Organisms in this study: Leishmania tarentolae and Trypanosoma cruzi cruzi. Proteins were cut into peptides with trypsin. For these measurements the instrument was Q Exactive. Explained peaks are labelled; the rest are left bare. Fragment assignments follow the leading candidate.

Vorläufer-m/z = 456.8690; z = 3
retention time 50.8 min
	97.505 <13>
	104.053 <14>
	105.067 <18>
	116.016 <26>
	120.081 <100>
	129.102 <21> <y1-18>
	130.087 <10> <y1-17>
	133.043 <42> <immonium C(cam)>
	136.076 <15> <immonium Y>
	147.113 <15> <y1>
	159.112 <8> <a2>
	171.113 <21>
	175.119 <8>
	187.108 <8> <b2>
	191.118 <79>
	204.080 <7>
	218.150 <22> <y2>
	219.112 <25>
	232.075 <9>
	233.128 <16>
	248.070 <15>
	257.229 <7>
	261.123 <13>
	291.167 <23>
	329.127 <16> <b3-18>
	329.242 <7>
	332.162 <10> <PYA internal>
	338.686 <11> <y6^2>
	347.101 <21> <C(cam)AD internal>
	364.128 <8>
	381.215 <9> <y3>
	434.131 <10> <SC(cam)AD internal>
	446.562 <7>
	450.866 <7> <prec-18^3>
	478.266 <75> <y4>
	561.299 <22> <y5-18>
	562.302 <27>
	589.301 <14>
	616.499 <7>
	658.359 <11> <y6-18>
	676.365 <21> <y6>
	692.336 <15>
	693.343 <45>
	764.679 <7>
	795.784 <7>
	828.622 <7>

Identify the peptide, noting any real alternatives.
VSC(cam)ADC(cam)PTPYAK
Confidence: 99%

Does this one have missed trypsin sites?
Zero.